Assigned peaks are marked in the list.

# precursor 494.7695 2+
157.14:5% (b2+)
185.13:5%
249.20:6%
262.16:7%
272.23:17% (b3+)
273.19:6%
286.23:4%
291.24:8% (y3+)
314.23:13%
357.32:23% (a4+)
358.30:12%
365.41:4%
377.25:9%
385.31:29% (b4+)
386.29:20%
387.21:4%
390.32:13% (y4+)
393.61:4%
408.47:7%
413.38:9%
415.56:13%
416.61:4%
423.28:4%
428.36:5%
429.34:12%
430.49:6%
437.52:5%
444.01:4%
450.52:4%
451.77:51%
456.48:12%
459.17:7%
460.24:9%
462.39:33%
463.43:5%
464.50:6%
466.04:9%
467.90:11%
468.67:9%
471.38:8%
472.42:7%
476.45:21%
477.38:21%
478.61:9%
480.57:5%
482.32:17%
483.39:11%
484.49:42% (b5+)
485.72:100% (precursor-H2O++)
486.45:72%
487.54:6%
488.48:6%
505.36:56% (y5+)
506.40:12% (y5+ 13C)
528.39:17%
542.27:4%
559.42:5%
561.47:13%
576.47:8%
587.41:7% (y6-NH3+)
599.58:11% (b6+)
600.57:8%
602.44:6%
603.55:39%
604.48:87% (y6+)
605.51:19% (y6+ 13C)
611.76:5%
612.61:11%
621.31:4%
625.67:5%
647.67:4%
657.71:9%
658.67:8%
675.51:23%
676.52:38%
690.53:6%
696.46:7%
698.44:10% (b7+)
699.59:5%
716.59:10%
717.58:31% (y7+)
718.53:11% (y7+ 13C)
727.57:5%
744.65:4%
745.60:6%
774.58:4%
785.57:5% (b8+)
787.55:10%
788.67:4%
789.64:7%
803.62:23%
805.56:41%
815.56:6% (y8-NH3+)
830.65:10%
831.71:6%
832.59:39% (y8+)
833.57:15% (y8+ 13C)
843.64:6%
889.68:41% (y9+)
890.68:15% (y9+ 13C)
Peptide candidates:
1. VGDLVDVSGK, near certain
Monoisotopic mass: 987.5237 Da
Mass error: +0.8 ppm
Residues whose order the peaks leave open: G9-K10

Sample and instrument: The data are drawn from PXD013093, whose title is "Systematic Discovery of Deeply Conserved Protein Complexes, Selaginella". The sample was obtained from Selaginella moellendorffii. Digested with trypsin. Mass spectrometer: Orbitrap Fusion Lumos. Fragment tolerance: 0.5 m/z.